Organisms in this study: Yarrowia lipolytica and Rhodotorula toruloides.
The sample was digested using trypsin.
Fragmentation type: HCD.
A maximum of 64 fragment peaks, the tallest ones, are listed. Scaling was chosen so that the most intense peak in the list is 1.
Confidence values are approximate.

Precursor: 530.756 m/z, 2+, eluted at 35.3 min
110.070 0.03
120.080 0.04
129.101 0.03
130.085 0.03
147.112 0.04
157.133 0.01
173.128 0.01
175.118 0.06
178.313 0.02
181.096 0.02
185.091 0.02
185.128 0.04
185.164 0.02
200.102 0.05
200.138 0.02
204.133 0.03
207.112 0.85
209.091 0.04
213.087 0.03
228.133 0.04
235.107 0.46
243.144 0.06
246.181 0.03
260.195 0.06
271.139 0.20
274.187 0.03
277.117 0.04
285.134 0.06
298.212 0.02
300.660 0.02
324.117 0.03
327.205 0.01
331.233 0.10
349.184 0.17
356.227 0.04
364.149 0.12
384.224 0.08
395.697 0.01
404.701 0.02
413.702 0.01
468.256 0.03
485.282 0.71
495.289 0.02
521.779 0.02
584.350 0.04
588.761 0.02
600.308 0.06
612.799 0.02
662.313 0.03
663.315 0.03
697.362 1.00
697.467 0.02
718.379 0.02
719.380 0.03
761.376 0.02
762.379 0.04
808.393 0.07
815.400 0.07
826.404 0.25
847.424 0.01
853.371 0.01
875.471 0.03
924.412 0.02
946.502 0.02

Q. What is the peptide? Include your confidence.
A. SFEPDPNVR (confidence 99%)

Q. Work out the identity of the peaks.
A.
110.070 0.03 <none>
120.080 0.04 <imm(F)>
129.101 0.03 <none>
130.085 0.03 <none>
147.112 0.04 <none>
157.133 0.01 <none>
173.128 0.01 <none>
175.118 0.06 <y1+>
178.313 0.02 <none>
181.096 0.02 <none>
185.091 0.02 <internal PD-CO>
185.128 0.04 <none>
185.164 0.02 <none>
200.102 0.05 <none>
200.138 0.02 <none>
204.133 0.03 <none>
207.112 0.85 <a2+>
209.091 0.04 <none>
213.087 0.03 <internal PD>
228.133 0.04 <none>
235.107 0.46 <b2+>
243.144 0.06 <y4++>
246.181 0.03 <none>
260.195 0.06 <none>
271.139 0.20 <none>
274.187 0.03 <y2+>
277.117 0.04 <internal FE>
285.134 0.06 <none>
298.212 0.02 <none>
300.660 0.02 <y5++>
324.117 0.03 <none>
327.205 0.01 <none>
331.233 0.10 <none>
349.184 0.17 <y6++>
356.227 0.04 <none>
364.149 0.12 <b3+>
384.224 0.08 <none>
395.697 0.01 <none>
404.701 0.02 <y7-H2O++>
413.702 0.01 <y7++>
468.256 0.03 <y4-NH3+>
485.282 0.71 <y4+>
495.289 0.02 <none>
521.779 0.02 <none>
584.350 0.04 <none>
588.761 0.02 <none>
600.308 0.06 <y5+>
612.799 0.02 <none>
662.313 0.03 <none>
663.315 0.03 <none>
697.362 1.00 <y6+>
697.467 0.02 <none>
718.379 0.02 <none>
719.380 0.03 <none>
761.376 0.02 <none>
762.379 0.04 <none>
808.393 0.07 <y7-H2O+>
815.400 0.07 <none>
826.404 0.25 <y7+>
847.424 0.01 <none>
853.371 0.01 <none>
875.471 0.03 <none>
924.412 0.02 <none>
946.502 0.02 <none>

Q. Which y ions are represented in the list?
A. y1, y2, y4, y5, y6 and y7.